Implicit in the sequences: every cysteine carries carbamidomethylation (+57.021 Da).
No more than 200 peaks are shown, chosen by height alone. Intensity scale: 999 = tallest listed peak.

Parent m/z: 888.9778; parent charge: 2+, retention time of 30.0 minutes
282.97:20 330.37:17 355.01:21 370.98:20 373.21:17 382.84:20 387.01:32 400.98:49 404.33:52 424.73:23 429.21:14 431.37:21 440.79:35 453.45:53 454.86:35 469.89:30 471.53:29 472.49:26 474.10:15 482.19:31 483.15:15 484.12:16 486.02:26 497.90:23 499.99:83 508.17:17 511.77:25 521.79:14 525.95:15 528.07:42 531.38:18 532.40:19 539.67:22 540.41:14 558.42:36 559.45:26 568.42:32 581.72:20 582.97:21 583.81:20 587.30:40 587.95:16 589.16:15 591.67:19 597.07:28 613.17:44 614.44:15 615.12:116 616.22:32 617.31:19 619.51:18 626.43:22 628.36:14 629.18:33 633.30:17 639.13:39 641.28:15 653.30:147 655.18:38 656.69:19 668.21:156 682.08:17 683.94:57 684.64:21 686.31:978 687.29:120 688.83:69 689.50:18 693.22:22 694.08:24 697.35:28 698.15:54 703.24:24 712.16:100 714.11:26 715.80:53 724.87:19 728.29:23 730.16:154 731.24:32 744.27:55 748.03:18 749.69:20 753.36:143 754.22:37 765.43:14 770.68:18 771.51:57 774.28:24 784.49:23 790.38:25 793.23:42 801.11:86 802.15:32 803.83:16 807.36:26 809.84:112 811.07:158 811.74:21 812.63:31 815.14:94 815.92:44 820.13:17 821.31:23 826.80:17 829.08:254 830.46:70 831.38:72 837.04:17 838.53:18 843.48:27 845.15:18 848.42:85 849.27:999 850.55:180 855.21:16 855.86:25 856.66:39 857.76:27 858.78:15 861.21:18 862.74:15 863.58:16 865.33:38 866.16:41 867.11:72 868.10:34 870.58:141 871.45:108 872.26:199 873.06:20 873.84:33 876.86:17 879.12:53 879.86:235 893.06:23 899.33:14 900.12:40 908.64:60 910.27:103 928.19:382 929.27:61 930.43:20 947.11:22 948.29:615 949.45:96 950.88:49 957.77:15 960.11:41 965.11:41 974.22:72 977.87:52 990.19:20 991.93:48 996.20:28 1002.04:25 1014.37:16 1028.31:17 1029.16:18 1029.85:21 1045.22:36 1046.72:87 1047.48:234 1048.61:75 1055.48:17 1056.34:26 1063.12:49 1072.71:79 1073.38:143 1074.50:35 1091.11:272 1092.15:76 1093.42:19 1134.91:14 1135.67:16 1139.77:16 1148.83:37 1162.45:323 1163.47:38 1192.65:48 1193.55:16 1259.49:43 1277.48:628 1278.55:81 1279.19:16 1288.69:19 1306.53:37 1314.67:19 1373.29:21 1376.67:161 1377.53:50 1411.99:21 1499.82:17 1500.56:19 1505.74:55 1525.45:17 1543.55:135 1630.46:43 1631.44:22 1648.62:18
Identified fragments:
686.31 → y7
849.27 → y8
948.29 → y9
1047.48 → y10
1162.45 → y11
1277.48 → y12
1376.67 → y13
1505.74 → y14
753.36 → y14^2
809.84 → y15^2
400.98 → b4
499.99 → b5
615.12 → b6
730.16 → b7
829.08 → b8
928.19 → b9
1091.11 → b10
1543.55 → b15
387.01 → y4-NH3
668.21 → y7-H2O
831.38 → y8-H2O
1259.49 → y12-H2O
482.19 → b5-H2O
597.07 → b6-H2O
712.16 → b7-H2O
811.07 → b8-H2O
910.27 → b9-H2O
1073.38 → b10-H2O
879.86 → precursor-H2O^2
616.22 → b6 iso1
687.29 → y7 iso1
731.24 → b7 iso1
929.27 → b9 iso1
949.45 → y9 iso1
1048.61 → y10 iso1
1074.50 → b10-H2O iso1
1092.15 → b10 iso1
1163.47 → y11 iso1
1278.55 → y12 iso1
1377.53 → y13 iso1
Candidates:
1. TGIEVDDVVYPGKGLSK: 99%
Modified residues: none
Calculated monoisotopic mass: 1775.9305 Da
Precursor error: +5.9 ppm
Matched intensity: 59%
Cleavages seen: 10 of 16
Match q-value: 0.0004
Taxon: Trichococcus patagoniensis
Order not fixed by the main ion series: T1-G2, P11-L15, S16-K17

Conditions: Biological source: Trichococcus patagoniensis. Experimental condition: strain: DSM 18806T; material: cells; treatment: growth at 0 °C; extract: French press lysate, in-gel tryptic digest; fraction: gel slice b. For digestion, trypsin was used. Which instrument and fragmentation? LTQ Orbitrap and CID. The fragment scans are low resolution (about ±0.5 m/z).